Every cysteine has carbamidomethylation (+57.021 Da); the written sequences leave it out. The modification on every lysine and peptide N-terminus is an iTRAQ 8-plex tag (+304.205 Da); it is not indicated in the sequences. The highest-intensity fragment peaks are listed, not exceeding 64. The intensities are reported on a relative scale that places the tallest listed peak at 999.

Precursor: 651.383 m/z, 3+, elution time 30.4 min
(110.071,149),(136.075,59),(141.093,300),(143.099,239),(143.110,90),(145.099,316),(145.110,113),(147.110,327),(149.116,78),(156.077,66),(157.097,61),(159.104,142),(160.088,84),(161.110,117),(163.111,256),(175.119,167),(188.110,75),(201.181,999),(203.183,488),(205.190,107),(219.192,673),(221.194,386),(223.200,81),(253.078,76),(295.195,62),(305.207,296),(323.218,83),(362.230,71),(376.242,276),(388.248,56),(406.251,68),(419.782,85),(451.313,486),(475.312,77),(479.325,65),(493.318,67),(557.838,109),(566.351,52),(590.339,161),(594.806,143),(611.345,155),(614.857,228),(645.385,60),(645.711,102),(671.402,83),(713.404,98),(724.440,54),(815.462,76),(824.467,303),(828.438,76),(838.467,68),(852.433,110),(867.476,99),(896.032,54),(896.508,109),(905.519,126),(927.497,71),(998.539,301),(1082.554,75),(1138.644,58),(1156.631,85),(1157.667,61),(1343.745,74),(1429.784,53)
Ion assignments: 451.313: y1 +K, 611.345: y2 +C, 724.440: y3 +L, 838.467: y4 +N, 419.782: b2^2 +TK, 493.318: b3^2 +F, 557.838: b4^2 +E, 614.857: b5^2 +N, 671.402: b6^2 +L, 645.385: p-18^3, 645.711: p-17^3
Leading candidate: TKFENLCK
How sure: 90%
Modifications: only the fixed ones | Explained intensity: 15% | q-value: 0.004 | Precursor neutral mass: 1951.127 Da

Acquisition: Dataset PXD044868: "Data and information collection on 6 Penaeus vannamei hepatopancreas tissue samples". Organism of origin: Penaeus vannamei. Experimental condition: material: hepatopancreas; treatment: white spot syndrome virus infection; time: 12 h post infection. Digest: trypsin. MS used: Q Exactive HF.